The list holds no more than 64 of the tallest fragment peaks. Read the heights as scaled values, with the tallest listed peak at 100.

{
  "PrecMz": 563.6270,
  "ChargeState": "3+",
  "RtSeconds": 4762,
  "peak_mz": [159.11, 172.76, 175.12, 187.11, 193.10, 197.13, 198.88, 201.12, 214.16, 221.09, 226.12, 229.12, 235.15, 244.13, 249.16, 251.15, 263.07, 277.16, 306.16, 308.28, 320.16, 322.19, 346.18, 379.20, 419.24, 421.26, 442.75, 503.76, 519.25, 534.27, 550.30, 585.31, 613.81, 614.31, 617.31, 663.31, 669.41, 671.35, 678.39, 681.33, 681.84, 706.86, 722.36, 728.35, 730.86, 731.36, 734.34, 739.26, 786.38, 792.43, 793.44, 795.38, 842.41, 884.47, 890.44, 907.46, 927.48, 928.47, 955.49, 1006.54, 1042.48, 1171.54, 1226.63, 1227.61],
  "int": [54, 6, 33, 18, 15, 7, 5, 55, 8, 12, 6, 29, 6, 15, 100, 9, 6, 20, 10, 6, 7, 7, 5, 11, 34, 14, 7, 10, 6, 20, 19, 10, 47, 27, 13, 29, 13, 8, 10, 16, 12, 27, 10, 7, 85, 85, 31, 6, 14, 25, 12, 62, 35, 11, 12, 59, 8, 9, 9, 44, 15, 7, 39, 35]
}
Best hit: YISVGYVDNKEFVR (confidence 0.99)
PTMs: none; Formula: C78H117N19O23; Theoretical neutral mass: 1687.8570 Da; Explained intensity: 36%; Cleavages seen: 10 of 13; Measured neutral mass: 1687.859 Da; Residues whose order the peaks leave open: Y1-I2, S3-V4, F12-V13
Assignments:
- y1+, 175.12
- internal-SVG-H2O, 226.12
- internal-SVG, 244.13
- a2+, 249.16
- b2+, 277.16
- b3-H2O+, 346.18
- y3+, 421.26
- y8++, 503.76
- y4+, 550.30
- y9++, 585.31
- y10++, 613.81
- y5+, 678.39
- y12++, 706.86
- y6+, 792.43
- y7-NH3+, 890.44
- y7+, 907.46
- y8+, 1006.54
- y10+, 1226.63

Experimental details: The origin of the sample is Mus musculus. The protease here was trypsin. The peptide ions were fragmented by HCD; the mass spectrometer was Orbitrap Exploris 480.